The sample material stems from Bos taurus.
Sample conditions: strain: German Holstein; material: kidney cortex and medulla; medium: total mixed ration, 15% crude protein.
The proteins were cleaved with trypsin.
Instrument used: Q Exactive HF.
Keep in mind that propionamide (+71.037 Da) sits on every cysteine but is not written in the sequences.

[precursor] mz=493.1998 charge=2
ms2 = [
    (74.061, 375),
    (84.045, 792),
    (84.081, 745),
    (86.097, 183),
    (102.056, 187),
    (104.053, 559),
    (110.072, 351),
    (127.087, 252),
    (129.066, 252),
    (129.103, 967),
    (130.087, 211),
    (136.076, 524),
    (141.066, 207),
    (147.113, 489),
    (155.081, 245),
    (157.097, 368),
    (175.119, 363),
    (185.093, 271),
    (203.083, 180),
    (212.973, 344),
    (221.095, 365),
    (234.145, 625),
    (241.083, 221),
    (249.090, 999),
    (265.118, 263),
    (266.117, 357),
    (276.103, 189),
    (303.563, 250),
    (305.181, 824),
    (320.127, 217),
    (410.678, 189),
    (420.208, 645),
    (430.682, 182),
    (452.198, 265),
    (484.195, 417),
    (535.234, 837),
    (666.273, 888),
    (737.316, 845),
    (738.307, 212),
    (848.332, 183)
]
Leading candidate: M[+15.9949]TAMDN[+0.9840]ASK 99%
Modified residues: oxidation on M1 and deamidation on N6
Formula: C37H64N10O17S2
Calculated mass: 984.3892 Da
Explained intensity: 63%
Bonds covered: 7 of 8
Protein's organism: Bos taurus
Fragment annotation:
immonium T 74.061
immonium K-NH3 84.081
immonium M 104.053
y1-H2O 129.103
y1-NH3 130.087
y1 147.113
b2-CH4SO 185.093
internal AM 203.083
a2 221.095
y2 234.145
b2 249.090
y3 305.181
b3 320.127
y8-H2O++ 410.678
y4 420.208
precursor-H2O++ 484.195
y5 535.234
y6 666.273
y7 737.316